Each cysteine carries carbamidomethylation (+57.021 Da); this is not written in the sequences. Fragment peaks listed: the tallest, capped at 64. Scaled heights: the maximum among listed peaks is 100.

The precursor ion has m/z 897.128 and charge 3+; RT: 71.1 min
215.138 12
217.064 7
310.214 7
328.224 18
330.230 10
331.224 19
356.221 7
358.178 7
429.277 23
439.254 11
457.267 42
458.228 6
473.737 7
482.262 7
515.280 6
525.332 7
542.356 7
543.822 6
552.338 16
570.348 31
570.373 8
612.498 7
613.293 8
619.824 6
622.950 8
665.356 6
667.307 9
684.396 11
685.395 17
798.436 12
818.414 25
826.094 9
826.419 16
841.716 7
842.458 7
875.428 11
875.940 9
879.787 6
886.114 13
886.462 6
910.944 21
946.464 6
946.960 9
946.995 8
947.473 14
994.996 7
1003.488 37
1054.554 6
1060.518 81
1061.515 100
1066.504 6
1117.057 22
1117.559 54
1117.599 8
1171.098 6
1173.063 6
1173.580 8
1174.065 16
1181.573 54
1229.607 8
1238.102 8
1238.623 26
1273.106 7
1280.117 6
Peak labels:
y18(2+) 1060.518
y19(2+) 13C 1117.559
y20(2+) 1181.573
b4 457.267
y17(2+) 1003.488
b5 570.348
y13(2+) 818.414
y19(2+) 1117.057
y15(2+) 910.944
y2 331.224
b3 328.224
b5-H2O 552.338
b7 798.436
b2 215.138
b4-H2O 439.254
y14(2+) 875.428
b6 684.396
y21(2+) 1238.102
y21-NH3(2+) 1229.607
internal-LLE 356.221
y17-NH3(2+) 994.996
y7(2+) 473.737
a5 542.356
b3-H2O 310.214
y20-NH3(2+) 1173.063
y7 946.464
b10 1054.554
Call: TLLELNNAANPAFNLFWAGWDRR (almost certain, 99%)
PTMs: none
Elemental formula: C124H181N35O33
Calculated monoisotopic mass: 2688.3561 Da
Share of listed intensity explained: 56%
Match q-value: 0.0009
Protein: Protease 1 (P15636)
Peptide ends: one end was not made by the enzyme
Stretches of unproven order: T1-L2, P11-F16, W17-D21

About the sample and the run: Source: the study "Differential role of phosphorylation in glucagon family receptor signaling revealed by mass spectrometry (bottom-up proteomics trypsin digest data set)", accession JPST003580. The sample derives from Homo sapiens. FreeStyle 293-F lysates; anti-FLAG (or streptavidin) enrichment on AssayMap Bravo; reduction, alkylation, trypsin/Lys-C digest; nanoElute C18 80 min gradient on timsTOF Pro, DDA-PASEF and DIA-PASEF; Mascot search and Skyline quantification. Conditions of this sample: strain: FreeStyle 293-F; material: cells; treatment: vehicle (DMSO); time: 10 min. Proteolysis was carried out with trypsin.